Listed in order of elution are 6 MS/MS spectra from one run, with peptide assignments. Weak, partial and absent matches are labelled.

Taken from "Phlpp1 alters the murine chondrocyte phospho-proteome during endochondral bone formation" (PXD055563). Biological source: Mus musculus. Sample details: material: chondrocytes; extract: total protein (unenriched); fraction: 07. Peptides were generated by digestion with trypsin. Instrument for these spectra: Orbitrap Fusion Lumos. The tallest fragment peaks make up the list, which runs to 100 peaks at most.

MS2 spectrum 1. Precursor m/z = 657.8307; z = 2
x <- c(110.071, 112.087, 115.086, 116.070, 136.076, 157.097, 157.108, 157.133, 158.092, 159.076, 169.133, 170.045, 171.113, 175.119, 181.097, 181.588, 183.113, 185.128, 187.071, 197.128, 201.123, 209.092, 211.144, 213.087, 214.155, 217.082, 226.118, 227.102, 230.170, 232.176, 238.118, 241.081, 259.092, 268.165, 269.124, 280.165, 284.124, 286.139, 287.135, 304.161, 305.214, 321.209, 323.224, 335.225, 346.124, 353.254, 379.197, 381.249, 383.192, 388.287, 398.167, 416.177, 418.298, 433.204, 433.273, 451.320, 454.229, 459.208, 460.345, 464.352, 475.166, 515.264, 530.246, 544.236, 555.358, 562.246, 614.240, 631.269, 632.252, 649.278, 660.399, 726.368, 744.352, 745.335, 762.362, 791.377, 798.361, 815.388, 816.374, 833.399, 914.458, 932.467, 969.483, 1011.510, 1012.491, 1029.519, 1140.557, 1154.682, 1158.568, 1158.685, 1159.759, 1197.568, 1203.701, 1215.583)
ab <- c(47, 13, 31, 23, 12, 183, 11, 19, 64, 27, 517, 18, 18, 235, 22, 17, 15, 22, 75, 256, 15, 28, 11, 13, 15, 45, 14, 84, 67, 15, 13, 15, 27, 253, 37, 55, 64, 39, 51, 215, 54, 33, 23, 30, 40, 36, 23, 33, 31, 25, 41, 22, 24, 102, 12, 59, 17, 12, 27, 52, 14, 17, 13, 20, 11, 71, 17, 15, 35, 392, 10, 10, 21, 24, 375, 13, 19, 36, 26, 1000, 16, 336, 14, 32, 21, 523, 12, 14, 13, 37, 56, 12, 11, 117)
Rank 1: (tmtpro)-M(ox)TLSEEER
ID confidence: 0.98
Could also be: none close
Precursor mass error: +0.8 ppm | Bond coverage: 6 of 7 | Source protein: Zinc finger homeobox protein 3 (Zfhx3, Q61329) | Taxon: Mus musculus | Order not fixed by the main ion series: M1-T2
Peak assignments:
- y1, 175.119
- y2, 304.161
- y3, 433.204
- y4, 562.246
- y5, 649.278
- y6, 762.362
- y1-H2O, 157.108
- y1-NH3, 158.092
- y2-NH3, 287.135
- y3-NH3, 416.177
- y4-H2O, 544.236
- y5-H2O, 631.269
- y5-NH3, 632.252
- y6-H2O, 744.352
- y6-NH3, 745.335
- internal SEE, 346.124
- internal LSEE, 459.208
- internal SEEE, 475.166
- Imm-R-NH3, 112.087
- intact tag, 305.214

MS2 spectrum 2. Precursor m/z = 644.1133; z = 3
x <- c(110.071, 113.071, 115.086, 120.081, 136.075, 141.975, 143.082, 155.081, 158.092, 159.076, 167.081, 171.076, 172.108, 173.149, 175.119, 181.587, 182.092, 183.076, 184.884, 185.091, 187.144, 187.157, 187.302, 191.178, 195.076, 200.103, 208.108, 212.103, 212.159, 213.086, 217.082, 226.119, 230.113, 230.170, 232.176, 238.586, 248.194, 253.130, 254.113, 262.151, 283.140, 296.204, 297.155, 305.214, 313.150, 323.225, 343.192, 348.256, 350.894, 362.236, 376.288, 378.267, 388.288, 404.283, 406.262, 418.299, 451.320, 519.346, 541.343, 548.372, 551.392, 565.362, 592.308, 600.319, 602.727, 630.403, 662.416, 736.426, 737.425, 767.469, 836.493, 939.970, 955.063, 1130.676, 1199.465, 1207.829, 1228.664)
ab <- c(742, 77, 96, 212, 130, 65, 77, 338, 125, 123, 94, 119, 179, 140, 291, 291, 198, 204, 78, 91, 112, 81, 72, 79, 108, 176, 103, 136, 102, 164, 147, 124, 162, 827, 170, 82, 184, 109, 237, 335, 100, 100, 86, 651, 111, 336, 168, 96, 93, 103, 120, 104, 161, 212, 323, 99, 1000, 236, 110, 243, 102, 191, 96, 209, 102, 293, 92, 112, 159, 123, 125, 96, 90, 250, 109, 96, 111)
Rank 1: unknown

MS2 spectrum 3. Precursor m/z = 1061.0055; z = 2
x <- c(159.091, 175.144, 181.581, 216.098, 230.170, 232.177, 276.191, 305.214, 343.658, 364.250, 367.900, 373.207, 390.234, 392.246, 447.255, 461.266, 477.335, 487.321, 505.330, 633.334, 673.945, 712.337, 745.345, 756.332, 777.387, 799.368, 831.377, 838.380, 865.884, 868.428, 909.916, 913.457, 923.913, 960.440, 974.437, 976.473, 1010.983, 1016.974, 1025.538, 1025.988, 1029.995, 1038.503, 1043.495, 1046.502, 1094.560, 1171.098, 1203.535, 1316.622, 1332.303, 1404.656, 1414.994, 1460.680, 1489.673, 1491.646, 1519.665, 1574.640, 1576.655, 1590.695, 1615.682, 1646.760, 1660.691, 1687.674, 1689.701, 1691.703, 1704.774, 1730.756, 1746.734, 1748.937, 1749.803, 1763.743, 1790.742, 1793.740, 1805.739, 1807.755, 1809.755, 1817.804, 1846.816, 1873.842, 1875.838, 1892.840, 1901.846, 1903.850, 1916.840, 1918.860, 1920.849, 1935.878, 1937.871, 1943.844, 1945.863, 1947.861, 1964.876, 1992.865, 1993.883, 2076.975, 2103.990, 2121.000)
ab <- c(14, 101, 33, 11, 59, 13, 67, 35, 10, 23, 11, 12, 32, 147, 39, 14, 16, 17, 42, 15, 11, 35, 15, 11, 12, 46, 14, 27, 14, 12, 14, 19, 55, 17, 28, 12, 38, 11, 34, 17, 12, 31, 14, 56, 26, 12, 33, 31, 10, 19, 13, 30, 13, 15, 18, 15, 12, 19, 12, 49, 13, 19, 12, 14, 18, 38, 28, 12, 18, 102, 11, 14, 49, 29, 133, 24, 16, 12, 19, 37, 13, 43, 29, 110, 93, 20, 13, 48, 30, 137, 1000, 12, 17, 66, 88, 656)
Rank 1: no confident match

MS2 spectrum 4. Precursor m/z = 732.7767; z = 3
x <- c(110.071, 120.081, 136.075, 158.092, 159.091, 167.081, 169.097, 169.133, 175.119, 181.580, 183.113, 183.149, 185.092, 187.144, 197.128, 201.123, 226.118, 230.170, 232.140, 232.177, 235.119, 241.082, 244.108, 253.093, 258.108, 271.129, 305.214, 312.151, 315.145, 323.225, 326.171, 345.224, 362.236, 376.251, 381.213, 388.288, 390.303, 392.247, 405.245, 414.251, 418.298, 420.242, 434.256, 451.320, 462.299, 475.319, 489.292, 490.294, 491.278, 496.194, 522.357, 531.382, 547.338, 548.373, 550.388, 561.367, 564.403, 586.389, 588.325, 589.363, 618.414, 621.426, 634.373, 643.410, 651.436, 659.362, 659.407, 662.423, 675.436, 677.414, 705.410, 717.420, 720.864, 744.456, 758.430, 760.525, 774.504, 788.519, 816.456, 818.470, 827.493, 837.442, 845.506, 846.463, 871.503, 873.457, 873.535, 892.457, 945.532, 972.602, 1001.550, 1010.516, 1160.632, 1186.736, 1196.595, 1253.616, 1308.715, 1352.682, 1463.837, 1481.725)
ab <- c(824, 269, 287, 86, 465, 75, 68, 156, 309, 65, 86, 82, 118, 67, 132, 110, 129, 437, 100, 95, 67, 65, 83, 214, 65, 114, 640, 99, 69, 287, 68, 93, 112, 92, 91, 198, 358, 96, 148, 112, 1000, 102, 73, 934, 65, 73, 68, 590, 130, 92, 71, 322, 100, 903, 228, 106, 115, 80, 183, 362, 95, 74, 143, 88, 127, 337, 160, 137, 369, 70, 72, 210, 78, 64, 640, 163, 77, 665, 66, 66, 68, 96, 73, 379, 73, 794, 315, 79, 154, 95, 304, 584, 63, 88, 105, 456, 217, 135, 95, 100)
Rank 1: (tmtpro)-LISGLPSLTHPVEPK(tmtpro)
ID confidence: 0.95
Could also be: none close
Precursor mass error: -4.2 ppm | Bond coverage: 11 of 14 | Source protein: N-alpha-acetyltransferase 25, NatB auxiliary subunit (Naa25, Q8BWZ3) | Taxon: Mus musculus | Order not fixed by the main ion series: P6-S7, L8-T9, P11-V12
Peak assignments:
- y1, 451.320
- y2, 548.373
- y3, 677.414
- y5, 873.535
- b1, 418.298
- b2, 531.382
- b3, 618.414
- b4, 675.436
- b5, 788.519
- b7, 972.602
- b9, 1186.736
- y3-H2O, 659.407
- a1, 390.303
- a5, 760.525
- internal PVE, 326.171
- Imm-H, 110.071
- intact tag, 305.214

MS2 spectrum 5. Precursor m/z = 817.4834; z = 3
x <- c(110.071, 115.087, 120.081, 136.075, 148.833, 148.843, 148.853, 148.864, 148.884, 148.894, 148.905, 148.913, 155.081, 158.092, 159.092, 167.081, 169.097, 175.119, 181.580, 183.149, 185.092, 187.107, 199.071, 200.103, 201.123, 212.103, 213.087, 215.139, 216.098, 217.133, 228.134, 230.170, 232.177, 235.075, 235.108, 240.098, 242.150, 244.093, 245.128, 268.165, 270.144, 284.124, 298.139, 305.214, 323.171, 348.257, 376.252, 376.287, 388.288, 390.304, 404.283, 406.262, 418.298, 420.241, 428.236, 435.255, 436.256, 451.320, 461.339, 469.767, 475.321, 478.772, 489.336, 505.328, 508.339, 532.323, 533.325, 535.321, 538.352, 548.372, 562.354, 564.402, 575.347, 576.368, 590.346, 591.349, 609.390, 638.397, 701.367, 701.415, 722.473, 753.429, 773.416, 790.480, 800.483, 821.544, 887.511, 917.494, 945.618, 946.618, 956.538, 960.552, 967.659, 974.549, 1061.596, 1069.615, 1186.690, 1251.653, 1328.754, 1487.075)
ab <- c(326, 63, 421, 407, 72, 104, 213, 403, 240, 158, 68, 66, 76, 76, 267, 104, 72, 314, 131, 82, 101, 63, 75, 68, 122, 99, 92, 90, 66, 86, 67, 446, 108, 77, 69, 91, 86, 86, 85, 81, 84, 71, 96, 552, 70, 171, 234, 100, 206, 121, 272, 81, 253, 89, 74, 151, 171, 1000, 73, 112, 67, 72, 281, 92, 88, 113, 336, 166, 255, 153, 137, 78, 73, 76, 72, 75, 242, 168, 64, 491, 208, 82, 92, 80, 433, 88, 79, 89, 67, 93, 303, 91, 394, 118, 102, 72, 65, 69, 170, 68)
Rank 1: unknown

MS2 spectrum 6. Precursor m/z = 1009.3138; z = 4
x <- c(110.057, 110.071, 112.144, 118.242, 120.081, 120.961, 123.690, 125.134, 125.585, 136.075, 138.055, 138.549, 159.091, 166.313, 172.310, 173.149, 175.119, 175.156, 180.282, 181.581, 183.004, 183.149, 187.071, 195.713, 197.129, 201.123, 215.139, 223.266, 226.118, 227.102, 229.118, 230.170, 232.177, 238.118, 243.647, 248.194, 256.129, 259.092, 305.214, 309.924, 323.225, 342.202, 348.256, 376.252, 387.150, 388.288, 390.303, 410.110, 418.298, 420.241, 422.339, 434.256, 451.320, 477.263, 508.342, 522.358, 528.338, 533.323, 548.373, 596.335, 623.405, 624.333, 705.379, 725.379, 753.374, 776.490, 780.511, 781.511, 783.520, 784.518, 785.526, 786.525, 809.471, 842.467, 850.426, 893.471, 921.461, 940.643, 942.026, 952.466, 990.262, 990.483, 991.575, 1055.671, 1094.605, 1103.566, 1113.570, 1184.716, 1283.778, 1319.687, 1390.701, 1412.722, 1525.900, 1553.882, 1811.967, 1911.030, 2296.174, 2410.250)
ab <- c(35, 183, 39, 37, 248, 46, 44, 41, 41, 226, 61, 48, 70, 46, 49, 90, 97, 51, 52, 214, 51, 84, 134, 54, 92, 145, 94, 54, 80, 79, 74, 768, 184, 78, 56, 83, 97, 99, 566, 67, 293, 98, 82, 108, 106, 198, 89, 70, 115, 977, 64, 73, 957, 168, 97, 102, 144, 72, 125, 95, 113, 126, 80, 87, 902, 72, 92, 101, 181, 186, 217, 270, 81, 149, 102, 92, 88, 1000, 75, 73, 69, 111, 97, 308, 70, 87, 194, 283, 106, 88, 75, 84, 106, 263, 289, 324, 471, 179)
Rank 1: no confident match